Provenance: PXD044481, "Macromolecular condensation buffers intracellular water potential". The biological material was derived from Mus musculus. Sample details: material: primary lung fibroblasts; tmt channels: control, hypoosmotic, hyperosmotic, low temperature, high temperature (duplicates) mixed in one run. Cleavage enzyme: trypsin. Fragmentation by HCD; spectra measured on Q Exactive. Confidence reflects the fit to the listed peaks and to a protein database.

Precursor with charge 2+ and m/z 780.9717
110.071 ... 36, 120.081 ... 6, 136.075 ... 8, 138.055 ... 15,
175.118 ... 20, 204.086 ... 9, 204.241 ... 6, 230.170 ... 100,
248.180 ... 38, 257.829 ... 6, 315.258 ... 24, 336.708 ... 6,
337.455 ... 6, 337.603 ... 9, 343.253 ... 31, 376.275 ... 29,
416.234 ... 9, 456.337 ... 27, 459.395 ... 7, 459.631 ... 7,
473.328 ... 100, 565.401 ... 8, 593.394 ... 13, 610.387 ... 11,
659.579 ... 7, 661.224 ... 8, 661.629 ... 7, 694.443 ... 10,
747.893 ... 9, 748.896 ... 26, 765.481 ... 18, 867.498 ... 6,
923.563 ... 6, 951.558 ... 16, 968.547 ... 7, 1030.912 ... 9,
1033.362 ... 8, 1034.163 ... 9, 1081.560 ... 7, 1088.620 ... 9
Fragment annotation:
m/z 473.33: y2
m/z 230.17: intact tag
m/z 110.07: Imm-H
m/z 343.25: b1
m/z 376.28: y1
m/z 456.34: b2
m/z 315.26: a1
m/z 765.48: b5
m/z 951.56: b6
m/z 593.39: b3
m/z 610.39: y3
m/z 694.44: b4
m/z 1088.62: b7
m/z 565.40: a3
m/z 968.55: y6
m/z 867.50: y5
m/z 923.56: a6
Peptide: [+229.1629]-ILHTAWHPK[+229.1629] (99%)
Mods: a TMT 6/10/11-plex tag on the N-terminus and a TMT 6/10/11-plex tag on K9; Error: -3.4 ppm; Cleavages seen: 8 of 8; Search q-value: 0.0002; Protein match: Serine/threonine-protein phosphatase 2A 55 kDa regulatory subunit B alpha isoform (Ppp2r2a, Q6P1F6); Protein positions: 419-427; Species: Mus musculus; Precursor neutral mass: 1559.929 Da; Order not fixed by the main ion series: none